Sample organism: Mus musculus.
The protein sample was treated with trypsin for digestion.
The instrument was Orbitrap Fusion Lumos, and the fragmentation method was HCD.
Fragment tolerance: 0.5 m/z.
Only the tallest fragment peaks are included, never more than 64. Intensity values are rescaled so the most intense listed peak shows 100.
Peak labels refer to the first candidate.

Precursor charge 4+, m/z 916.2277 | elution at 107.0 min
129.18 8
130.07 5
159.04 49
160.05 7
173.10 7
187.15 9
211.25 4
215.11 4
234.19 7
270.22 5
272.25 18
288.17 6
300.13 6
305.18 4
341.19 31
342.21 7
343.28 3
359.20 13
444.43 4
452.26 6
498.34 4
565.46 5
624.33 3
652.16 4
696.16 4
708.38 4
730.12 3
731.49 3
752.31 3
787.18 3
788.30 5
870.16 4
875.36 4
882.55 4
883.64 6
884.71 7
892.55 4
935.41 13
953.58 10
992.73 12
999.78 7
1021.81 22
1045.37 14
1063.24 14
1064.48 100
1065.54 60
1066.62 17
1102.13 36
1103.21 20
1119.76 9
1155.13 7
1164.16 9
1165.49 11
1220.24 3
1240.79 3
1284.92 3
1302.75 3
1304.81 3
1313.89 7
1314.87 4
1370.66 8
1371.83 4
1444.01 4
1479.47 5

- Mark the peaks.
  - y2, 234.19
- y3, 305.18
- y4, 452.26
- y5, 565.46
- y8, 882.55
- y9, 953.58
- y10, 1066.62
- y11, 1165.49
- y12, 1302.75
- y27^3+, 992.73
- y28^3+, 1021.81
- y29^3+, 1045.37
- y30^3+, 1064.48
- y31^3+, 1102.13
- y32^3+, 1164.16
- b2, 173.10
- b3, 359.20
- y1-H2O, 129.18
- y3-NH3, 288.17
- b3-H2O, 341.19
- y25^3+ or y9-H2O, 935.41
- imm W, 159.04

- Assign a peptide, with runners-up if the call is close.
  ATWIGASGDQTFLRIDEALINSHVLATSEIFASK, 99%

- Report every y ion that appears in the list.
  y2, y3, y4, y5, y8, y9, y10, y11, y12, y27, y28, y29, y30, y31 and y32.

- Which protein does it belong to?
  E3 ubiquitin-protein ligase MYCBP2 (Mycbp2, Q7TPH6), residues 1051 to 1084.

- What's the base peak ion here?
  Peak at m/z 1064.48, assigned y30^3+: the last 30 residues (GASGDQTFLRIDEALINSHVLATSEIFASK), charge 3+.